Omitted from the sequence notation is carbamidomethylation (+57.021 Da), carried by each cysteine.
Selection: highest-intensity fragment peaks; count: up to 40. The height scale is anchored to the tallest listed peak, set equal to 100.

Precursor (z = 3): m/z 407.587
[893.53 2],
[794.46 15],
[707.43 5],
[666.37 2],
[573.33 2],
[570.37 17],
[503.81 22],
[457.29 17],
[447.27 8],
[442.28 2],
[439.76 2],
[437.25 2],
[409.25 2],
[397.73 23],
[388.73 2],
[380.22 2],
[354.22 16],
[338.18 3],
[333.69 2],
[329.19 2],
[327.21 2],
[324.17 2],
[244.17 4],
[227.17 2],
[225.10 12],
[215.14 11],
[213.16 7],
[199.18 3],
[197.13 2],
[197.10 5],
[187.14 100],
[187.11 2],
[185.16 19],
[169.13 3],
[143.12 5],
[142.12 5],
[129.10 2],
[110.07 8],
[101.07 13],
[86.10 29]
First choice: TILVSHLGRPK
Match probability: 99%
Modified residues: none; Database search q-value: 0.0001; Neutral mass: 1219.739 Da; Order taken from the database: T1-I2, G8-R9, P10-K11
Interpreted peaks:
- y2+ +PK, 244.17
- y4+ +GR, 457.29
- y5+ +L, 570.37
- y6+ +H, 707.43
- y6++, 354.22
- y7+ +S, 794.46
- y7++, 397.73
- y8+ +V, 893.53
- y8++, 447.27
- y9++ +L, 503.81
- b2+ +TI, 215.14
- y1-H2O+, 129.10
- y7-H2O++, 388.73
- b2-H2O+, 197.13
- a2+, 187.14
- internal-LV-CO, 185.16
- internal-VS, 187.11
- internal-SH-CO, 197.10
- internal-IL-CO, 199.18
- internal-LV, 213.16
- internal-SH, 225.10
- internal-IL, 227.17
- internal-VSH, 324.17
- internal-LGR, 327.21
- internal-SHL, 338.18
- internal-LVSH, 437.25
- immonium L/I, 86.10
- immonium H, 110.07

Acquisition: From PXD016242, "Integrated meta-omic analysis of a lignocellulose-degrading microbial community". The peptides come from proteins digested with trypsin. Recorded with HCD fragmentation (instrument: Q Exactive).